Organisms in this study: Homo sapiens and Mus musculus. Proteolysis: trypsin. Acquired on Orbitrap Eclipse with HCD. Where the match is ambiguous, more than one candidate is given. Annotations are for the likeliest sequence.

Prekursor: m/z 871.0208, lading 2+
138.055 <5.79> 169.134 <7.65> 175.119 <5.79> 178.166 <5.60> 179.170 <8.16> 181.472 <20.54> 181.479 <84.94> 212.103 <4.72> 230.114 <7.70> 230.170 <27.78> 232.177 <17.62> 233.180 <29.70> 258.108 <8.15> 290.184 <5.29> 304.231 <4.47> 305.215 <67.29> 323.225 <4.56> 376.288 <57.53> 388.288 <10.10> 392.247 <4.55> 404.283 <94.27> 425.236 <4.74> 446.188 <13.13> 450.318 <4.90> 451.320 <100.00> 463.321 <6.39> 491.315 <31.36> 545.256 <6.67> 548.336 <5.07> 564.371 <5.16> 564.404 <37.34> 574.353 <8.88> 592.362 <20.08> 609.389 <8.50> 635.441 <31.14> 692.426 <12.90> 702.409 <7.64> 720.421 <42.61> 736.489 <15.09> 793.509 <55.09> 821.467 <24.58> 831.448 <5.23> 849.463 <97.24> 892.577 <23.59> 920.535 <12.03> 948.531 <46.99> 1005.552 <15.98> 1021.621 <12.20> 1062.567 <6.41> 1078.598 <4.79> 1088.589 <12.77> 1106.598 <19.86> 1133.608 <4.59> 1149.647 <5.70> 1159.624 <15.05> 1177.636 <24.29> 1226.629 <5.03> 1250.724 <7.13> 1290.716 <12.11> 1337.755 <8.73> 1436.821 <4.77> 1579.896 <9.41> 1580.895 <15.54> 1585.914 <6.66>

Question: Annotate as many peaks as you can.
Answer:
* 451.320 = y1
* 564.404 = y2
* 635.441 = y3
* 736.489 = y4
* 793.509 = y5
* 892.577 = y6
* 1021.621 = y7
* 1250.724 = y9
* 1337.755 = y10
* 404.283 = b1
* 491.315 = b2
* 592.362 = b3
* 720.421 = b4
* 849.463 = b5
* 948.531 = b6
* 1005.552 = b7
* 1106.598 = b8
* 1177.636 = b9
* 1290.716 = b10
* 574.353 = b3-H2O
* 702.409 = b4-H2O
* 831.448 = b5-H2O
* 1088.589 = b8-H2O
* 1159.624 = b9-H2O
* 376.288 = a1
* 463.321 = a2
* 564.371 = a3
* 692.426 = a4
* 821.467 = a5
* 920.535 = a6
* 1078.598 = a8
* 1149.647 = a9
* 212.103 = int TQ-H2O
* 230.114 = int TQ
* 258.108 = int QE
* 446.188 = int STQE
* 305.215 = intact tag

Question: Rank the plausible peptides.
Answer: [TMTpro]-VSTQEVGTAIK[TMTpro] (prob. 99%)

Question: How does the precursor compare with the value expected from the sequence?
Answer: Since the calculated m/z is 871.0212, the error works out to -0.5 ppm.

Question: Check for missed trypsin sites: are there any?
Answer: None.

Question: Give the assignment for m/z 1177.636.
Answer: That peak, m/z 1177.636, is b9: the first 9 residues (VSTQEVGTA), charge 1+.

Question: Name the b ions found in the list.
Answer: b1, b2, b3, b4, b5, b6, b7, b8, b9 and b10.